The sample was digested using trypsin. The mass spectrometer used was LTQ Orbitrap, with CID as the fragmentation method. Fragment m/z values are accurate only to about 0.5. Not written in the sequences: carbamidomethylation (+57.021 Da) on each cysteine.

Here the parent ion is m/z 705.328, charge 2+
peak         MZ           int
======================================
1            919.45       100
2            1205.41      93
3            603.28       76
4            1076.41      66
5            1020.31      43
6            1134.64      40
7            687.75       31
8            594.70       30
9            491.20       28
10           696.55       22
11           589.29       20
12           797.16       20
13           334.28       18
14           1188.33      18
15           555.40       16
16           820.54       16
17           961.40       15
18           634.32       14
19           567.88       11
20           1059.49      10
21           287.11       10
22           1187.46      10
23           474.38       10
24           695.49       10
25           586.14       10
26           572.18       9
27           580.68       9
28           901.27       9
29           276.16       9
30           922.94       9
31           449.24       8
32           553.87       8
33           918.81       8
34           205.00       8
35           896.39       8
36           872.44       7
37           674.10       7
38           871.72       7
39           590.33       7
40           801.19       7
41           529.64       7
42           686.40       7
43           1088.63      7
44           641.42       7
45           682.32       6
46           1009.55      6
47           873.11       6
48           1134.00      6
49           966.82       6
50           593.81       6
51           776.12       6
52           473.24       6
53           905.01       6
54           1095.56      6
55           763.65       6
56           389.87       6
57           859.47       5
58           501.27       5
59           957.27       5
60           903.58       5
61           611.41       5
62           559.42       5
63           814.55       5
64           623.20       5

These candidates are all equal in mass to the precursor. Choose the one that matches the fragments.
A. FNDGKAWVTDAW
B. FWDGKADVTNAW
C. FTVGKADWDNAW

FWDGKADVTNAW, option B.

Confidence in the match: very strong
Peak labels:
919.45	b8
1205.41	b11
603.28	b11++
1076.41	y10
1020.31	b9
1134.64	b10
491.20	y4
696.55	p-H2O++
334.28	b2
820.54	b7
961.40	y9
634.32	b5
567.88	b10++
1059.49	y10-NH3
1187.46	b11-H2O
572.18	y5-H2O
901.27	b8-H2O
276.16	y2
449.24	b3
205.00	y1
473.24	y4-H2O